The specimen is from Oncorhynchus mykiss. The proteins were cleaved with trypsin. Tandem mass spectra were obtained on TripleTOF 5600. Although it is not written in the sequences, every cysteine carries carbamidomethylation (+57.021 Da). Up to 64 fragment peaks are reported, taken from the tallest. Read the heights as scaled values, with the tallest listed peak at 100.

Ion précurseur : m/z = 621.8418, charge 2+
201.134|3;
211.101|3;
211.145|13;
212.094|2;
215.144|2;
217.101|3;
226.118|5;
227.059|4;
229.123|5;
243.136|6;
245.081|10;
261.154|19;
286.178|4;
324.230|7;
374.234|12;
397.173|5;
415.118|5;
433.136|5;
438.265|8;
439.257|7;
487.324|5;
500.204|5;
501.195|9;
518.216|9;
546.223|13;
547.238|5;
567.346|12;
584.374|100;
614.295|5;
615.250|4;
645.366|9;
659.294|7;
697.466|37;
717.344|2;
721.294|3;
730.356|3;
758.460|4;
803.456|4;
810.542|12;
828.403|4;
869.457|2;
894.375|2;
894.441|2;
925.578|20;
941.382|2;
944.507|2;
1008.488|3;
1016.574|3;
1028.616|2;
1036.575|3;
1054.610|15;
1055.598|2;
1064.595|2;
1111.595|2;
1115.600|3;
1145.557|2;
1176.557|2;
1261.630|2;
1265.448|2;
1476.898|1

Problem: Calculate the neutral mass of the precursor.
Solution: 1241.669 Da, where the mass equals 2 times (m/z − 1.00728).

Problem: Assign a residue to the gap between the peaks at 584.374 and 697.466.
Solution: For a gap of 113.092, the match is leucine or isoleucine (L/I), with residue mass 113.084.

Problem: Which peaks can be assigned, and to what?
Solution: 211.145: int. IP; 261.154: y2; 324.230: int. LIP; 374.234: y3; 433.136: b4; 439.257: int. DLIP; 487.324: y4; 546.223: b5; 567.346: y5-NH3; 584.374: y5; 659.294: b6; 697.466: y6; 810.542: y7; 869.457: b8; 925.578: y8; 1054.610: y9

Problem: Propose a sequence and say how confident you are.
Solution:
1. GMEDLIPLINK (very high, 99%)

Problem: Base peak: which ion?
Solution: m/z 584.374 = y5; the last 5 residues (PLINK), charge 1+.

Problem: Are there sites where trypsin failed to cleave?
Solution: No missed cleavages.

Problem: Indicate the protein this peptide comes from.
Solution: Dynamin-2 (dnm2a, A0A8C7PMY6), residues 5 to 15 (not unique: other genes encoding it, 4).